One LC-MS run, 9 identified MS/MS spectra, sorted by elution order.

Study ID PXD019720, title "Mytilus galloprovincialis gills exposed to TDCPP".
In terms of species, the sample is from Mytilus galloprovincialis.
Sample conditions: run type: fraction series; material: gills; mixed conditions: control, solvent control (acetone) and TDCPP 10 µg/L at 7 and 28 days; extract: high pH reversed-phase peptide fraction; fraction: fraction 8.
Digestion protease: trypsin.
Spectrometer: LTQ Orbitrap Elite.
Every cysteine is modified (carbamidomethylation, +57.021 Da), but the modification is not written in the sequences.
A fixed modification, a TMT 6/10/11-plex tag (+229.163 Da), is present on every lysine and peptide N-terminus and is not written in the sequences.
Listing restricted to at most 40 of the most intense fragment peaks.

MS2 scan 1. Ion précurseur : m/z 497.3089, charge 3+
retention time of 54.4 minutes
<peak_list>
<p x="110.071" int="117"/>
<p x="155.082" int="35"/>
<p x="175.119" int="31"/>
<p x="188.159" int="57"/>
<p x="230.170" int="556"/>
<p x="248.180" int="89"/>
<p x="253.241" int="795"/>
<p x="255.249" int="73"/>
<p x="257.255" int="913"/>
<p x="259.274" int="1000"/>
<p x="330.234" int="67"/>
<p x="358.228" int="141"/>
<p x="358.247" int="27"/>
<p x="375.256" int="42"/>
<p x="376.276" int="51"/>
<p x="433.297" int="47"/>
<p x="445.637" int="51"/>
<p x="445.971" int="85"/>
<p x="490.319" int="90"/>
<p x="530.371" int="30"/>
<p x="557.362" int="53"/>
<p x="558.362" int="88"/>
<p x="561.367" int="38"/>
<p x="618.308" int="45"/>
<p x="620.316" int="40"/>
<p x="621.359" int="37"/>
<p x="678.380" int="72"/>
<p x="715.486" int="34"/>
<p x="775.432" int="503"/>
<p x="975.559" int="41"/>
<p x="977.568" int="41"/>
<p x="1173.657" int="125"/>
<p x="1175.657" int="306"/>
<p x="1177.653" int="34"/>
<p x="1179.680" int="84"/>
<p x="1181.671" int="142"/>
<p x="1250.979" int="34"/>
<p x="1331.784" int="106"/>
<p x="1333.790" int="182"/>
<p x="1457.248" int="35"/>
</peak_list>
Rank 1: QKPGMGGK (confident, 99%)
Calculated monoisotopic mass: 1488.9055 Da
Error: -0.4 ppm
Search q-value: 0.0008
Source protein: RNA-binding protein 4 (MGAL_10B054948, A0A8B6F942)
Position in protein: 88-95
Assigned peaks: 230.170 (whole tag); 330.234 (a1); 358.228 (b1); 358.247 (b2^2); 376.276 (y1); 433.297 (y2); 490.319 (y3); 621.359 (y4); 678.380 (y5); 715.486 (b2); 775.432 (y6)

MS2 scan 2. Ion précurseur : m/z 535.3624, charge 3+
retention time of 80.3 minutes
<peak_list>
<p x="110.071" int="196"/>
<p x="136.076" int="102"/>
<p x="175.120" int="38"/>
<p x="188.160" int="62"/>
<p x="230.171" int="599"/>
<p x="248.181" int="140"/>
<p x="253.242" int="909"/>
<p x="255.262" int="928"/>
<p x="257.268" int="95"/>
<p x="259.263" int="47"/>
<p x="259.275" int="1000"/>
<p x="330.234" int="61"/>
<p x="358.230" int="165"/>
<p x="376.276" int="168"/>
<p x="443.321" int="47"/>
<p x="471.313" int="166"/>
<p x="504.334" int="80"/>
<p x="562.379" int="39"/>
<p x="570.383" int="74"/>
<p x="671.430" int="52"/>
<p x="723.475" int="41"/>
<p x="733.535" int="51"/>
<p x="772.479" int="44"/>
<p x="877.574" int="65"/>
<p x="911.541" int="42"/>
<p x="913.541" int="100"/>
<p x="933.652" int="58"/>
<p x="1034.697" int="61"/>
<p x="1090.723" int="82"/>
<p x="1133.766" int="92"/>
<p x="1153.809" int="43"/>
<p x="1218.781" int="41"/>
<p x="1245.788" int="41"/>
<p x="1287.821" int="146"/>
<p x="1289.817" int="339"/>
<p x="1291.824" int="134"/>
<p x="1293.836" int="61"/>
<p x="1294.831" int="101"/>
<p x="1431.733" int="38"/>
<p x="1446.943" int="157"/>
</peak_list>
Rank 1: QIVTTVKK (confident, 99%)
Calculated monoisotopic mass: 1603.0641 Da
Error: +0.8 ppm
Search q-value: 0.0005
Assigned peaks: 230.171 (whole tag); 330.234 (a1); 358.230 (b1); 376.276 (y1); 443.321 (a2); 471.313 (b2); 570.383 (b3); 671.430 (b4); 733.535 (y2); 772.479 (b5); 933.652 (y4); 1034.697 (y5); 1133.766 (y6)

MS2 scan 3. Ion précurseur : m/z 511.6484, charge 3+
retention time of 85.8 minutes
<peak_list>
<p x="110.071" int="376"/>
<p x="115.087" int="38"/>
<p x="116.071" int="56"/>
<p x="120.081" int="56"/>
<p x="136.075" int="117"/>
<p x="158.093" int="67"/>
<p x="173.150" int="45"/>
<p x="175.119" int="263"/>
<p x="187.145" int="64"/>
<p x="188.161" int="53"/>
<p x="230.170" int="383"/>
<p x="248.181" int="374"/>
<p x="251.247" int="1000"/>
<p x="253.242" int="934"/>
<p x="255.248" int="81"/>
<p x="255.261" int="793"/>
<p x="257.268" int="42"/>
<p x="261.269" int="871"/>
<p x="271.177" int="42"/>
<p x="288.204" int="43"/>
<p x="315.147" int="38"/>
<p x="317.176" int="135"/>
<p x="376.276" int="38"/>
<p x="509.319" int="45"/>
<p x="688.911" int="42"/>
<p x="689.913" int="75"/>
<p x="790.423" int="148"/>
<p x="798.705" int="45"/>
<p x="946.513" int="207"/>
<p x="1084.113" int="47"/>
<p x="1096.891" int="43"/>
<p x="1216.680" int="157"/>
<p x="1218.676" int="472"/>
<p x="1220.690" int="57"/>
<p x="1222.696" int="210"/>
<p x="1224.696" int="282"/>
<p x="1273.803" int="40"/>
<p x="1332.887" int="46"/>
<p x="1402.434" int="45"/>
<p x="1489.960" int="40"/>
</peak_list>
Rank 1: KGVSWQTIR (fairly confident, 90%)
Calculated monoisotopic mass: 1531.9240 Da
Error: -0.4 ppm
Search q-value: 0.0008
Source protein: Dynein heavy chain, axonemal (MGAL_10B085544, A0A8B6FT09)
Position in protein: 4244-4252
Assigned peaks: 158.093 (y1-NH3); 175.119 (y1); 230.170 (whole tag); 271.177 (y2-NH3); 288.204 (y2); 790.423 (y6); 946.513 (y8)

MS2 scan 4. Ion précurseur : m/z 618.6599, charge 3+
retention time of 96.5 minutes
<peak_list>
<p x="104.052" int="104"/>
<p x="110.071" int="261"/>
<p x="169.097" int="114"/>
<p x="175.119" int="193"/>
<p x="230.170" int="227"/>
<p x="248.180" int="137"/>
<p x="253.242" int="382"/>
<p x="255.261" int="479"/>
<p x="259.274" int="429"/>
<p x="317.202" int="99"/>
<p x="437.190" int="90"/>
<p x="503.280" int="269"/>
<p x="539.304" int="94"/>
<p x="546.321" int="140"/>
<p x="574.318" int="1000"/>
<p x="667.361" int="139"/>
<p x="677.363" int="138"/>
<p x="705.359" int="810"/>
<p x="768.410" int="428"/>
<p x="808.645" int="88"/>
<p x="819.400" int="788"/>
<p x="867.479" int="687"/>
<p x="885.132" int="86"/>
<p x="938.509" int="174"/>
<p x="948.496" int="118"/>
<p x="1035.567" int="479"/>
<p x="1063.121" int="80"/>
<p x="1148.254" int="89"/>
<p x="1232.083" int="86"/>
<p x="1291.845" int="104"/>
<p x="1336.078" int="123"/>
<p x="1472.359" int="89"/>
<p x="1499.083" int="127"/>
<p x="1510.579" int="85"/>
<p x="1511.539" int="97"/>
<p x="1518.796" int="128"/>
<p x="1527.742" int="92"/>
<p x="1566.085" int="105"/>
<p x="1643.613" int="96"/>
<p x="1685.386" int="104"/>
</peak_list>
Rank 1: SWAMNPAVTQNHIR (confident, 99%)
Calculated monoisotopic mass: 1852.9569 Da
Error: +0.5 ppm
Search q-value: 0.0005
Source protein: 15-hydroxyprostaglandin dehydrogenase [NAD(+)] (MGAL_10B059740, A0A8B6EKZ9)
Position in protein: 156-169
Assigned peaks: 104.052 (imm M); 110.071 (imm H); 169.097 (internal PA); 175.119 (y1); 230.170 (whole tag); 317.202 (b1); 503.280 (b2); 539.304 (y4); 546.321 (a3); 574.318 (b3); 667.361 (y5); 677.363 (a4); 705.359 (b4); 768.410 (y6); 819.400 (b5); 867.479 (y7); 938.509 (y8); 1035.567 (y9)

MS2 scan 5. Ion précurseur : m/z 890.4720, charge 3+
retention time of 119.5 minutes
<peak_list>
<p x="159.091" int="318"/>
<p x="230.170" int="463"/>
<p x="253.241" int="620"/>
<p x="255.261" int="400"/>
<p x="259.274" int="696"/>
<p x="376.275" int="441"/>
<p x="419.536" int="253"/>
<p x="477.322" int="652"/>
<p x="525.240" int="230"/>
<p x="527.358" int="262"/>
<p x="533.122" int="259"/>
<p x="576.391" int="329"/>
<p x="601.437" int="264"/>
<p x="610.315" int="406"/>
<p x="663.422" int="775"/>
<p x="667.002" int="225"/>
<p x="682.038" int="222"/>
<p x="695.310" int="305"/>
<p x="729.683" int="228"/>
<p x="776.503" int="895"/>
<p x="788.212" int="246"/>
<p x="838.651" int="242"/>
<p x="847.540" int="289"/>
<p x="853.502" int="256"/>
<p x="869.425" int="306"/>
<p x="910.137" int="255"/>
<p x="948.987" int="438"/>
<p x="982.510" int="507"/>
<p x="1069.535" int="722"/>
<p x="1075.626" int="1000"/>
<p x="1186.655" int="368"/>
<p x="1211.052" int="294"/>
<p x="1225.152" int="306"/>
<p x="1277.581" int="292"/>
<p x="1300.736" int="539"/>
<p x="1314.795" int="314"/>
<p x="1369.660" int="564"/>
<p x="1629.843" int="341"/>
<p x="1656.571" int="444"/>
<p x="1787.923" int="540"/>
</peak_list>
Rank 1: ENHTTGLSWNPQGGNALSVTK (confident, 99%)
Calculated monoisotopic mass: 2668.3975 Da
Error: -1.2 ppm
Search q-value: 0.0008
Source protein: Adenylyl cyclase-associated protein (MGAL_10B040903, A0A8B6D2D4)
Position in protein: 102-122
Assigned peaks: 159.091 (imm W); 230.170 (whole tag); 376.275 (y1); 477.322 (y2); 525.240 (internal PQGGNA); 576.391 (y3); 610.315 (b3); 663.422 (y4); 776.503 (y5); 847.540 (y6); 869.425 (b6); 982.510 (b7); 1069.535 (b8); 1075.626 (y9); 1186.655 (y10-NH3); 1300.736 (y11); 1369.660 (b10)

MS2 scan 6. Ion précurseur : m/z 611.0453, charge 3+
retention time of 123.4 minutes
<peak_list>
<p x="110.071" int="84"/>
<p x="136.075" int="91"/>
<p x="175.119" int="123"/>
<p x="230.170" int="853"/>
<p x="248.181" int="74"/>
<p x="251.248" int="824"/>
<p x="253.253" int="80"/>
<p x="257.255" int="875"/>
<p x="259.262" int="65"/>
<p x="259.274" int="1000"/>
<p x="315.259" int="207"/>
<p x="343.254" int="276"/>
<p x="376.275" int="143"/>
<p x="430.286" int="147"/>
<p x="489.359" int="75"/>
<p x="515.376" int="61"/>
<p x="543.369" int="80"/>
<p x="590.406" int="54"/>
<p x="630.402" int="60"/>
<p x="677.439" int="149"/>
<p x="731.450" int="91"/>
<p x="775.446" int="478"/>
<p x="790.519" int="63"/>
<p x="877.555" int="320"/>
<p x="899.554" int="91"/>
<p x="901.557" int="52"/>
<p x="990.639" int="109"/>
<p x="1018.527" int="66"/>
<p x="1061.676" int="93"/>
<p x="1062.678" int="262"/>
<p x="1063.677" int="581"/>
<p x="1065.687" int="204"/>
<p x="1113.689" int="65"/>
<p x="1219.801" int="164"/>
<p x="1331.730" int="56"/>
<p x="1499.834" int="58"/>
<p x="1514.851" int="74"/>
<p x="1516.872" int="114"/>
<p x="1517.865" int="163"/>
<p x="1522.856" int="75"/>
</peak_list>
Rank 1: IIKQDGPLGLYR (fairly confident, 90%)
Calculated monoisotopic mass: 1830.1133 Da
Error: +0.4 ppm
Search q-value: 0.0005
Assigned peaks: 136.075 (imm Y); 175.119 (y1); 230.170 (whole tag); 315.259 (a1); 343.254 (b1); 775.446 (y7); 1018.527 (y9)

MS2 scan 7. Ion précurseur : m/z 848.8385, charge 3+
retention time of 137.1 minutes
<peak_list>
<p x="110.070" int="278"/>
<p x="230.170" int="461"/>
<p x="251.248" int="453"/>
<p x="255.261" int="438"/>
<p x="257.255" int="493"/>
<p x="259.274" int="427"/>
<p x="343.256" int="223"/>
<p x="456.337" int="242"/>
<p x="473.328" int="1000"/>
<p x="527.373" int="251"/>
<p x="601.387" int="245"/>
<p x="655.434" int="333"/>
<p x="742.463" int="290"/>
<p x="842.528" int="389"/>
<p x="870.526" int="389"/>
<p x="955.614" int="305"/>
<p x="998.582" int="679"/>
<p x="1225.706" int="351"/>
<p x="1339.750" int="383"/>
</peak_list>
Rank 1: LIAQSQQVQNHLLQIQPK (confident, 99%)
Calculated monoisotopic mass: 2543.4953 Da
Error: -0.7 ppm
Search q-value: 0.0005
Source protein: Dynein heavy chain, axonemal (MGAL_10B085544, A0A8B6FT09)
Position in protein: 1316-1333
Assigned peaks: 110.070 (imm H); 230.170 (whole tag); 343.256 (b1); 456.337 (b2); 473.328 (y2); 527.373 (b3); 601.387 (y3); 655.434 (b4); 742.463 (b5); 842.528 (y5); 870.526 (b6); 955.614 (y6); 998.582 (b7); 1225.706 (b9); 1339.750 (b10)

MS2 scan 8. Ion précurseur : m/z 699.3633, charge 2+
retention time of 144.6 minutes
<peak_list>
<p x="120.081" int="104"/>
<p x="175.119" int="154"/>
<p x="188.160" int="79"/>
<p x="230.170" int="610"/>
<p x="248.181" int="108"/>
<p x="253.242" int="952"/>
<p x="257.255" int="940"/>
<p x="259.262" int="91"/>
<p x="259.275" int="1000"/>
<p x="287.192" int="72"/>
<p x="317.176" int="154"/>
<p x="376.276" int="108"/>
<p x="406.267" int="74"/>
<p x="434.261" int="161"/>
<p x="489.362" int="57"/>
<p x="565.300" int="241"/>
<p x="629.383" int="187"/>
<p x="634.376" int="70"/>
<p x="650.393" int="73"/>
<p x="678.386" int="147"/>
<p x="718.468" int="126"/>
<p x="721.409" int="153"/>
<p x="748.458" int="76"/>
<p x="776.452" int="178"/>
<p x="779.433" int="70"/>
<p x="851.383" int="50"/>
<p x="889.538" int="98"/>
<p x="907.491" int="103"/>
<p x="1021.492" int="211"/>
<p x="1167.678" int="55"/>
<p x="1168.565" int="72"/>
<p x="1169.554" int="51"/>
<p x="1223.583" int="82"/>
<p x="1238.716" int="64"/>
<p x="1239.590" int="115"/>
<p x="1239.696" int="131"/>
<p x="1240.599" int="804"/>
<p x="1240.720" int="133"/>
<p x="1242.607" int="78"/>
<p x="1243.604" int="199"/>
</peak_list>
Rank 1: FGLSSMQGWR (fairly confident, 90%)
Calculated monoisotopic mass: 1396.7124 Da
Error: -0.3 ppm
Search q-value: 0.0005
Source protein: Protein phosphatase 1B (MGAL_10B087211, A0A8B6FGQ8)
Position in protein: 24-33
Assigned peaks: 120.081 (imm F); 175.119 (y1); 230.170 (whole tag); 406.267 (a2); 434.261 (b2); 634.376 (b4); 721.409 (b5); 851.383 (y7); 1021.492 (y9)
Probably mixed in: GFMITQLK, charge 2, m/z 698.43; its peaks: 376.276 (y1); 489.362 (y2); 565.300 (b3); 678.386 (b4); 718.468 (y4); 779.433 (b5); 907.491 (b6)

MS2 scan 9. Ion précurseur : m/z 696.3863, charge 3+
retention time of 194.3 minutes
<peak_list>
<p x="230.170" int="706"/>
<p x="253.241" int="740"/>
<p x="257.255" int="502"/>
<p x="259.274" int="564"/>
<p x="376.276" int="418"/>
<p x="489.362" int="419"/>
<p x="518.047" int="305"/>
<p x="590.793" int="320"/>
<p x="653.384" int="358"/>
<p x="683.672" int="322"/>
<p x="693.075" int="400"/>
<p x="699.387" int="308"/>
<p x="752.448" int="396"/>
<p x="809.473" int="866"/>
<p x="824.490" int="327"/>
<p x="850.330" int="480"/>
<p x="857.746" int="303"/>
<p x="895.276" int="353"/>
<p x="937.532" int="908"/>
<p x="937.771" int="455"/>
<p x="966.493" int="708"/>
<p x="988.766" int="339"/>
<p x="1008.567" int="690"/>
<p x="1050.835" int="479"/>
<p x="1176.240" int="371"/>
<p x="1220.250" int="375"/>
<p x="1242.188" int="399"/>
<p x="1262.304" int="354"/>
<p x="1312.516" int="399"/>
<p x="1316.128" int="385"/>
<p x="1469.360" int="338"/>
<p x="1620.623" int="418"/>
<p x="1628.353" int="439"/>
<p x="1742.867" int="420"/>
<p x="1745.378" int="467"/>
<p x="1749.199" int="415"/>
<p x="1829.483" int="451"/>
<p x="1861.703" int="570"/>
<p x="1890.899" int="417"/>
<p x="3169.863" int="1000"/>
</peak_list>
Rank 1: YFLVGAGAIGCEMLK (confident, 99%)
Calculated monoisotopic mass: 2086.1361 Da
Error: +0.5 ppm
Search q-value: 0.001
Source protein: E1 ubiquitin-activating enzyme (MGAL_10B049942, A0A8B6GA17)
Position in protein: 461-475
Assigned peaks: 230.170 (whole tag); 376.276 (y1); 489.362 (y2); 653.384 (b3); 752.448 (b4); 809.473 (b5); 937.532 (b7); 966.493 (y6); 1008.567 (b8)